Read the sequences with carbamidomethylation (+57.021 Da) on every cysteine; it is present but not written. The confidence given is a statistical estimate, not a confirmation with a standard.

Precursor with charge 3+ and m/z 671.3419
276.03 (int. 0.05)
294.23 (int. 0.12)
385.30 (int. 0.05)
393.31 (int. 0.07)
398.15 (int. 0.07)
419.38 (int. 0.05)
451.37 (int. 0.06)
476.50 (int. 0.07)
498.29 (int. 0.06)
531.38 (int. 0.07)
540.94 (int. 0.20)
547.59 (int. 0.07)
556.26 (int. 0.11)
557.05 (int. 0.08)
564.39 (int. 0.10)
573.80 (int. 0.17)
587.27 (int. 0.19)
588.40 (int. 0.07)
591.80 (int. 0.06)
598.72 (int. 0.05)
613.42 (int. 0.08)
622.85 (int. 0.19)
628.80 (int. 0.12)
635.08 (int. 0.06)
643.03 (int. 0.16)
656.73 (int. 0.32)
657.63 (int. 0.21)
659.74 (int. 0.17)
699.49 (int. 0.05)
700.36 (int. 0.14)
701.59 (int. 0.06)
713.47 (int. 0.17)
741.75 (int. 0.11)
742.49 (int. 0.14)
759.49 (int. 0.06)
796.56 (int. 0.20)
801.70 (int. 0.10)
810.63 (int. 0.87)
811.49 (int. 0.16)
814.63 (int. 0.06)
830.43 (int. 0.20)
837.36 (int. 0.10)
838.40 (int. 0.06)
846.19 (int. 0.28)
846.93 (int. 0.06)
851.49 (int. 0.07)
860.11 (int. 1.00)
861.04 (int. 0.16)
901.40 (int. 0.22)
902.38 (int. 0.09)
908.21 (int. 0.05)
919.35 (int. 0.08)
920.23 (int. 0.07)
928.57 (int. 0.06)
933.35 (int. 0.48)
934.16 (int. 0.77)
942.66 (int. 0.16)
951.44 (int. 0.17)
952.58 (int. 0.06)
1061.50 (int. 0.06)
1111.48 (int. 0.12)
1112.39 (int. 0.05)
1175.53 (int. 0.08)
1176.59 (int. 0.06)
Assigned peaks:
- 393.31: y3
- 587.27: y5
- 700.36: y6
- 837.36: y7
- 419.38: y7++
- 951.44: y9
- 1111.48: y10
- 556.26: y10++
- 591.80: y11++
- 814.63: y15++
- 928.57: y17++
- 385.30: b3
- 498.29: b4
- 830.43: b7
- 901.40: b8
- 451.37: b8++
- 1061.50: b9
- 531.38: b9++
- 1175.53: b11
- 656.73: b12++
- 713.47: b13++
- 741.75: b14++
- 810.63: b15++
- 860.11: b16++
- 573.80: b16+++
- 933.35: b17++
- 622.85: b17+++
- 276.03: y2-H2O
- 919.35: y17-H2O++
- 294.23: y2 or y5++
- 838.40: y7 iso1
- 902.38: b8 iso1
- 952.58: y9 iso1
- 1112.39: y10 iso1
- 1176.59: b11 iso1
Likeliest peptide: RVEITCAACGGHLGHVFK [0.99]
Mods: only the fixed ones | Chemical formula: C86H138N28O24S2 | Error: +7.9 ppm | Protein: Peptide methionine sulfoxide reductase B5 (MSRB5, Q10L32) | Protein's organism: Oryza sativa | Measured neutral mass: 2011.004 Da | Stretches of unproven order: V2-E3, T5-A7

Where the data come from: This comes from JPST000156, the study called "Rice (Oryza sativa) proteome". The sample was prepared from Oryza sativa. Experimental condition: material: undifferentiated cultured cells; extract: tryptic digest; fraction: IEF fraction 5. The protease used was trypsin. Instrument = LTQ Orbitrap. Fragments were measured at unit resolution, so match them within 0.5 m/z.